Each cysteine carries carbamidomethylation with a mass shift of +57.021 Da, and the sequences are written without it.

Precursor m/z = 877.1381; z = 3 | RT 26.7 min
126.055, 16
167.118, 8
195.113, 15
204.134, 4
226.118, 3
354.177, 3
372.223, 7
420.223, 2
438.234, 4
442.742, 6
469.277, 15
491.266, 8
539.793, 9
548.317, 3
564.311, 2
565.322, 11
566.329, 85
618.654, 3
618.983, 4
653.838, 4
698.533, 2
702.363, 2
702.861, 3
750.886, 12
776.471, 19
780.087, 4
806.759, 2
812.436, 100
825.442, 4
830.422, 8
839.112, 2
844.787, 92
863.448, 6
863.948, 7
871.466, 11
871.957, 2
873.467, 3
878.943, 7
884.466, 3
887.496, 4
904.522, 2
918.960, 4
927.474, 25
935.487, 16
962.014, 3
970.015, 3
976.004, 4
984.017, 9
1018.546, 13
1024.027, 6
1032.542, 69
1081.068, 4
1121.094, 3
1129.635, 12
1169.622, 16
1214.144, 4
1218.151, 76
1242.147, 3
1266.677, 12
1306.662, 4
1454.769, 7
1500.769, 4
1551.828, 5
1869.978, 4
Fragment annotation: 204.13 (y2), 372.22 (y4), 469.28 (y5), 566.33 (y6), 776.47 (y8), 904.52 (y9), 1129.64 (y11), 565.32 (y11++), 1454.77 (y15), 1551.83 (y16), 873.47 (y18++), 1121.09 (y23++), 1169.62 (y24++), 780.09 (y24+++), 1218.15 (y25++), 812.44 (y25+++), 1266.68 (y26++), 844.79 (y26+++), 195.11 (b2), 884.47 (b9), 442.74 (b9++), 491.27 (b10++), 539.79 (b11++), 1500.77 (b16), 750.89 (b16++), 863.45 (b18++), 927.47 (b19++), 976.00 (b20++), 1032.54 (b21++), 1081.07 (b22++), 1242.15 (b26++), 887.50 (y9-NH3), 918.96 (b19-NH3++), 1024.03 (b21-NH3++), 167.12 (a2), 871.47 (precursor-NH3+++), 226.12 (int(PQ)), 354.18 (int(PQQ)), 420.22 (int(PPPAG)), 564.31 (int(PQQPL)), 863.95 (b18++ isotope)
Hits:
  PPPPGRPQGPPPPGGNPQQPLPPPAGK, probability 0.99
Mods: none; Formula: C120H185N35O32; Theoretical neutral mass: 2628.3925 Da; Error: -0.0 ppm; Matched intensity: 85%; Bond coverage: 17 of 26; Neutral mass: 2628.392 Da

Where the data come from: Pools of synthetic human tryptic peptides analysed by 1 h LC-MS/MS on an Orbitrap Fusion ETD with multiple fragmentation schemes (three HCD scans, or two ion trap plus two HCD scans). Sample details: run type: standard. Fragmentation | HCD. These are synthetic peptides, not a digest.